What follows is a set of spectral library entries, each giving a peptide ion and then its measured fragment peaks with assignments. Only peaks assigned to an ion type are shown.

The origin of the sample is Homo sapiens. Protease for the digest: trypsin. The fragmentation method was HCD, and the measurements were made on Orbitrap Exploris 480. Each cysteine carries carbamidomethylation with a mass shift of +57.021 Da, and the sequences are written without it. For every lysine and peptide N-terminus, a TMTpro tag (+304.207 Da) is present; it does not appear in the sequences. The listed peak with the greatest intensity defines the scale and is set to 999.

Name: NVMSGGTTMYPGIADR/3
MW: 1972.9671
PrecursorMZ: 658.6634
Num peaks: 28
136.076 209 immonium Y
155.082 44 PG internal
175.119 210 y1
202.083 36 SGG internal
205.101 32 TM-CO internal
233.095 39 TM internal
314.675 231 y6²⁺
361.183 59 y3
396.209 45 y7²⁺
419.258 155 b1
490.333 60 a2
531.289 152 y5
611.318 47 y6-NH3
628.342 999 y6
649.367 340 b3
736.399 166 b4
774.385 32 y7-NH3
791.406 402 y7
850.442 185 b6
922.446 254 y8
933.477 72 b7-H2O
951.493 54 b7
1023.495 128 y9
1034.529 103 b8-H2O
1052.536 67 b8
1183.578 44 b9
1238.582 33 y12
1325.609 44 y13
Confidence: high